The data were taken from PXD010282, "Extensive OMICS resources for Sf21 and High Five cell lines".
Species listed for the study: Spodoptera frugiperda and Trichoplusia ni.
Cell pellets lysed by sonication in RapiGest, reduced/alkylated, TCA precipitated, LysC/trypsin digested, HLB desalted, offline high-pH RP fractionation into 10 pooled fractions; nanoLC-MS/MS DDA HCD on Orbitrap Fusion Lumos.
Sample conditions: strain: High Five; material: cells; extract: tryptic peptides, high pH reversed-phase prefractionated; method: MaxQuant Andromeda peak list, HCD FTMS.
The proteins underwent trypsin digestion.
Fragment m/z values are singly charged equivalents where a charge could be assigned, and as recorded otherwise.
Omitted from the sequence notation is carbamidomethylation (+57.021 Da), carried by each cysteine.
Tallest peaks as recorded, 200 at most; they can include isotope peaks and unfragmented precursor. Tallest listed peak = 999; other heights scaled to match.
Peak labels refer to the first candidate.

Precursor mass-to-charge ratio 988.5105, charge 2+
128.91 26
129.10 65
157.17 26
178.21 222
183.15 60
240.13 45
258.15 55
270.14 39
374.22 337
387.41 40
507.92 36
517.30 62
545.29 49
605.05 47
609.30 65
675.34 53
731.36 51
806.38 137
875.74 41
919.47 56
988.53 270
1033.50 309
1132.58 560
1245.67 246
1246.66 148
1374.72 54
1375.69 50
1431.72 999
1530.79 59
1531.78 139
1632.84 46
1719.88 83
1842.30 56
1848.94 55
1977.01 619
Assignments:
374.22 y3 +AQR
675.34 y6 +SVD
806.38 y7 +M
919.47 y8 +L
1033.50 y9 +N
1132.58 y10 +V
1245.67 y11 +I
1374.72 y12 +E
1431.72 y13 +G
1530.79 y14 +V
258.15 b2 +KE
545.29 b5 +STV
731.36 b7 +GE
240.13 b2-H2O
517.30 a5
Hits:
1) KESTVGEIVNLMSVDAQR, high
Modified residues: none
Elemental formula: C82H142N24O30S
Calculated mass: 1975.0044 Da
Cleavages seen: 11 of 17
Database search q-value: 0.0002
Order not fixed by the main ion series: K1-E2, S3-T4, S13-D15, A16-R18